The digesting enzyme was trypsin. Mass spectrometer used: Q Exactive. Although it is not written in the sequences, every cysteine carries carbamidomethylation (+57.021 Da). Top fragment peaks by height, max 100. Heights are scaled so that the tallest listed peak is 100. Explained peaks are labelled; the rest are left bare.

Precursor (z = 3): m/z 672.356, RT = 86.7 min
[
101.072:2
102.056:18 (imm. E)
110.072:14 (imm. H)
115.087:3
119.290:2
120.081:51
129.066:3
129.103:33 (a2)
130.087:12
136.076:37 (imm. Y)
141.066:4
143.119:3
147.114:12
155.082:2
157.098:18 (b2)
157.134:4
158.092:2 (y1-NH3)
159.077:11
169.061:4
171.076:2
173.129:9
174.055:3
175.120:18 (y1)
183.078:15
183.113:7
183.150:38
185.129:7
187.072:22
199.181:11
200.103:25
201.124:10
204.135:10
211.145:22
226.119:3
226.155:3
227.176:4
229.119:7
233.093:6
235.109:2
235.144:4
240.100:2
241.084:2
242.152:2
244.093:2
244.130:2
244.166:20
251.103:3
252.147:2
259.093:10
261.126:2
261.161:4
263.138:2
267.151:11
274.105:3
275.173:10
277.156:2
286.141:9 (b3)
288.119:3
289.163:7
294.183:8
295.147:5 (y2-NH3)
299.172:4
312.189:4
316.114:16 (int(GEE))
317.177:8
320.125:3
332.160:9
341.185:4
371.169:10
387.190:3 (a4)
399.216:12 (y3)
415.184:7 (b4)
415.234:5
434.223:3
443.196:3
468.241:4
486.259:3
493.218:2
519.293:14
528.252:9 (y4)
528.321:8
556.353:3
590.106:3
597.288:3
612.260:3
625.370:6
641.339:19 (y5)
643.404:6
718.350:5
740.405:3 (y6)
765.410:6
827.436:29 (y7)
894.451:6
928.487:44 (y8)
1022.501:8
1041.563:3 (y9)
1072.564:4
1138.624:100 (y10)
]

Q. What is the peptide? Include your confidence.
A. VGEEVYSIPITSVIESHR (0.99)